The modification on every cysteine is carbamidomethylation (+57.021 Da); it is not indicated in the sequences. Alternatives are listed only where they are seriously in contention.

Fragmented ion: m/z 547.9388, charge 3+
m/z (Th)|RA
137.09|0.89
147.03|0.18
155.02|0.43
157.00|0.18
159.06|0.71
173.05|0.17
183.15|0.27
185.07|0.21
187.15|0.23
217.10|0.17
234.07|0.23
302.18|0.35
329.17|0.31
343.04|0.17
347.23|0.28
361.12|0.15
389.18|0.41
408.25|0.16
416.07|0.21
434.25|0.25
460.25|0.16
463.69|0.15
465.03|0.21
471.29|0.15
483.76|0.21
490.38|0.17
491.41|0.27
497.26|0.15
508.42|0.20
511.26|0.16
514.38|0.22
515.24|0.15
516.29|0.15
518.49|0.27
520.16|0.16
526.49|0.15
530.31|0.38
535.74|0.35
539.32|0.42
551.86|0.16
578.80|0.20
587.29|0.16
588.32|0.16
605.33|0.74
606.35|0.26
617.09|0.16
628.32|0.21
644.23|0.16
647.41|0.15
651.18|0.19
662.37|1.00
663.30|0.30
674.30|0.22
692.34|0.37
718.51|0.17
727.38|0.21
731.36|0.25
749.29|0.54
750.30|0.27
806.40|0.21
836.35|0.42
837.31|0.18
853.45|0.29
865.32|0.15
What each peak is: 155.02 y1 +K[Label:13C(6)15N(2)], 302.18 y2 +F, 389.18 y3 +S, 662.37 y6 +GSE, 749.29 y7 +S, 836.35 y8 +S, 234.07 b2 +K[Label:13C(6)15N(2)]P, 347.23 b3 +L, 434.25 b4 +S, 692.34 b7 +GNS, 806.40 b8 +N, 137.09 y1-H2O, 731.36 y7-H2O, 217.10 b2-NH3, 674.30 b7-H2O, 587.29 b6-H2O or y5-H2O, 588.32 b6-NH3 or y5-NH3, 605.33 b6 or y5, 663.30 y6+i, 750.30 y7+i, 837.31 y8+i
Plausible peptides:
- K[Label:13C(6)15N(2)]PLSGNSNSSGSESFK[Label:13C(6)15N(2)] (99%)
Mods: a heavy SILAC label on K1 and a heavy SILAC label on K16
Theoretical neutral mass: 1640.7977 Da
Intensity explained: 46%
Bonds covered: 10 of 15
Protein match: Protein SCAF11 (SCAF11, Q99590)
Species: Homo sapiens
Observed mass: 1640.795 Da
Residues whose order the peaks leave open: K1-P2, G5-S7, G11-E13

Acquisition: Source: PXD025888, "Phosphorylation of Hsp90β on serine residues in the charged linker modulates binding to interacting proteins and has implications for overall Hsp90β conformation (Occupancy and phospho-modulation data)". Organism(s): Homo sapiens. The data come from Orbitrap Fusion. The fragment scans are low resolution (about ±0.5 m/z).